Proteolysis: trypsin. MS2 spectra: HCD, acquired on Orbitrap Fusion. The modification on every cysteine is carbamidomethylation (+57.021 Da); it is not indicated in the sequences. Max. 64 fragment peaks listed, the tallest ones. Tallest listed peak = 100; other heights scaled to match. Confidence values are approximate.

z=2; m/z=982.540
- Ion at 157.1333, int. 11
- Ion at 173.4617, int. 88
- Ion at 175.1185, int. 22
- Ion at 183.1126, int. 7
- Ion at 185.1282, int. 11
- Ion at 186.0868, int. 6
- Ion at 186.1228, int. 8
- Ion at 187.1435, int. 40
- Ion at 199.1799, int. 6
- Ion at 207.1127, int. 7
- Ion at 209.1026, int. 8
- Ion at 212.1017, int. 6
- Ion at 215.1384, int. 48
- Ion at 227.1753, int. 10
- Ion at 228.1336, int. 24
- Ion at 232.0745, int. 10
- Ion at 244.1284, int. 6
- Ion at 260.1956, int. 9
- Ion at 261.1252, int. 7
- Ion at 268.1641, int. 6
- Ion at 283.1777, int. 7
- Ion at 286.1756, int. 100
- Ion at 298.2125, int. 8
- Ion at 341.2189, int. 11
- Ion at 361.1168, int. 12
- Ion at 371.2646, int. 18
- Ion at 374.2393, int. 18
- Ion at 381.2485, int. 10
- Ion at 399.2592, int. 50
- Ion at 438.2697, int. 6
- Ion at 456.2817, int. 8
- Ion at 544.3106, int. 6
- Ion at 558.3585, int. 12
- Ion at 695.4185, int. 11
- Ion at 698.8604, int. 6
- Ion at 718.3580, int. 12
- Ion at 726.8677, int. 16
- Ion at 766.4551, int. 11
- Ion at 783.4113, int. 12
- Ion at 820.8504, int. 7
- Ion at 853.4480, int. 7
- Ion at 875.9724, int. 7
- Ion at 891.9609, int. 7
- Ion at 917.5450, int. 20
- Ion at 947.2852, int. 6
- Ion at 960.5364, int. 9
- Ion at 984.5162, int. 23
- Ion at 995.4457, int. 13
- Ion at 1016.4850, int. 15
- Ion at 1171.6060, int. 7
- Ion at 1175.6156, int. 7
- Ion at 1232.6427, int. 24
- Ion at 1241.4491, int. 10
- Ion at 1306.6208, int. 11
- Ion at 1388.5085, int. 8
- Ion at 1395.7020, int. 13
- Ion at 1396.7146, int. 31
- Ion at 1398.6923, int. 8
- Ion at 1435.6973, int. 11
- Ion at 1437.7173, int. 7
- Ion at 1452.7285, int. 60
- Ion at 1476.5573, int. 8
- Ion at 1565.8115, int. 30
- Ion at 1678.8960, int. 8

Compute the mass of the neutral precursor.
1963.065 Da [(m/z − 1.00728) × 2].

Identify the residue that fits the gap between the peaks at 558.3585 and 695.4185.
Gap: 137.0600 | Match: histidine (H) | Residue mass: 137.0589

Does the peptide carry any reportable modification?
No modification to report.

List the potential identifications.
TIAIIGYGSQGHAHALNLK
Chance of being right: 99%

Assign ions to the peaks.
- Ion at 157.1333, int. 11 int(IA-CO)
- Ion at 173.4617, int. 88 unassigned
- Ion at 175.1185, int. 22 unassigned
- Ion at 183.1126, int. 7 unassigned
- Ion at 185.1282, int. 11 int(IA)
- Ion at 186.0868, int. 6 int(QG)
- Ion at 186.1228, int. 8 unassigned
- Ion at 187.1435, int. 40 a2+
- Ion at 199.1799, int. 6 int(II-CO)
- Ion at 207.1127, int. 7 unassigned
- Ion at 209.1026, int. 8 int(HA)
- Ion at 212.1017, int. 6 unassigned
- Ion at 215.1384, int. 48 b2+
- Ion at 227.1753, int. 10 int(II)
- Ion at 228.1336, int. 24 int(LN)
- Ion at 232.0745, int. 10 unassigned
- Ion at 244.1284, int. 6 unassigned
- Ion at 260.1956, int. 9 y2+
- Ion at 261.1252, int. 7 unassigned
- Ion at 268.1641, int. 6 b3-H2O+
- Ion at 283.1777, int. 7 unassigned
- Ion at 286.1756, int. 100 b3+
- Ion at 298.2125, int. 8 int(IAI)
- Ion at 341.2189, int. 11 int(LNL)
- Ion at 361.1168, int. 12 unassigned
- Ion at 371.2646, int. 18 a4+
- Ion at 374.2393, int. 18 y3+
- Ion at 381.2485, int. 10 b4-H2O+
- Ion at 399.2592, int. 50 b4+
- Ion at 438.2697, int. 6 unassigned
- Ion at 456.2817, int. 8 unassigned
- Ion at 544.3106, int. 6 unassigned
- Ion at 558.3585, int. 12 y5+
- Ion at 695.4185, int. 11 y6+
- Ion at 698.8604, int. 6 unassigned
- Ion at 718.3580, int. 12 y14-NH3++
- Ion at 726.8677, int. 16 y14++
- Ion at 766.4551, int. 11 y7+
- Ion at 783.4113, int. 12 y15++
- Ion at 820.8504, int. 7 unassigned
- Ion at 853.4480, int. 7 unassigned
- Ion at 875.9724, int. 7 unassigned
- Ion at 891.9609, int. 7 unassigned
- Ion at 917.5450, int. 20 unassigned
- Ion at 947.2852, int. 6 unassigned
- Ion at 960.5364, int. 9 y9+
- Ion at 984.5162, int. 23 unassigned
- Ion at 995.4457, int. 13 unassigned
- Ion at 1016.4850, int. 15 unassigned
- Ion at 1171.6060, int. 7 unassigned
- Ion at 1175.6156, int. 7 y11+
- Ion at 1232.6427, int. 24 y12+
- Ion at 1241.4491, int. 10 unassigned
- Ion at 1306.6208, int. 11 unassigned
- Ion at 1388.5085, int. 8 unassigned
- Ion at 1395.7020, int. 13 y13+
- Ion at 1396.7146, int. 31 unassigned
- Ion at 1398.6923, int. 8 unassigned
- Ion at 1435.6973, int. 11 y14-NH3+
- Ion at 1437.7173, int. 7 unassigned
- Ion at 1452.7285, int. 60 y14+
- Ion at 1476.5573, int. 8 unassigned
- Ion at 1565.8115, int. 30 y15+
- Ion at 1678.8960, int. 8 y16+

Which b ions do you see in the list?
b2, b3 and b4.

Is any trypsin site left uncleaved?
None present.